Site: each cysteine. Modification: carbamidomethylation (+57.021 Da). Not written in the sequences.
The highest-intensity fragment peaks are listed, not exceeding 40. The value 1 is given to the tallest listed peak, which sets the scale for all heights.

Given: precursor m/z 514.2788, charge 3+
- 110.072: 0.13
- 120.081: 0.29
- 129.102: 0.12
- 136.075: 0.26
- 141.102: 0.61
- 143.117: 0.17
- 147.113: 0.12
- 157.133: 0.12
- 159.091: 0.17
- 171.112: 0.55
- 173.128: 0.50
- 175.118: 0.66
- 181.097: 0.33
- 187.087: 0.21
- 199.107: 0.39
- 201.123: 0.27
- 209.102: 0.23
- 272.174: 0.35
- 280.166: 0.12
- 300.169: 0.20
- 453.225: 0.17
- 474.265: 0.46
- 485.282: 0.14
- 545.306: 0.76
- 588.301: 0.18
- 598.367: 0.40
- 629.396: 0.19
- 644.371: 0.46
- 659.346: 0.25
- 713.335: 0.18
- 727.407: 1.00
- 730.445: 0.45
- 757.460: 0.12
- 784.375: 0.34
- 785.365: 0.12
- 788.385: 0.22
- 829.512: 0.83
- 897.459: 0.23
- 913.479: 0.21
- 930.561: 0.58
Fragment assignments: y1 = 175.118 | y4 = 474.265 | y5 = 545.306 | y6 = 644.371 | y7 = 757.460 | b2 = 209.102 | b4 = 453.225 | b6 = 713.335 | b7 = 784.375 | b8 = 897.459 | imm(H) = 110.072 | imm(F) = 120.081 | imm(Y) = 136.075
Suggested sequence: AHPFPYAIVAGIER, 0.99
Molecular formula: C73H109N19O18
Cleavages seen: 8 of 13
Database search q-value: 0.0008
Protein: 60S ribosomal protein L27 (ASPBRDRAFT_31532, A0A1L9UG51)
Observed mass: 1539.815 Da
Residues whose order the peaks leave open: A1-H2, P3-F4, P5-Y6, G11-E13

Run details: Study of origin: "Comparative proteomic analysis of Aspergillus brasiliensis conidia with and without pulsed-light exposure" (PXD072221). The analysed material came from Aspergillus brasiliensis CBS 101740. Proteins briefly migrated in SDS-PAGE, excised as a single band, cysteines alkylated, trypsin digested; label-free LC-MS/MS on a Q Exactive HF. Sample details: strain: CBS 101740; material: conidia; treatment: pulsed light; dose: 1.24 J/cm2. Digestion: trypsin. Measured on Q Exactive HF.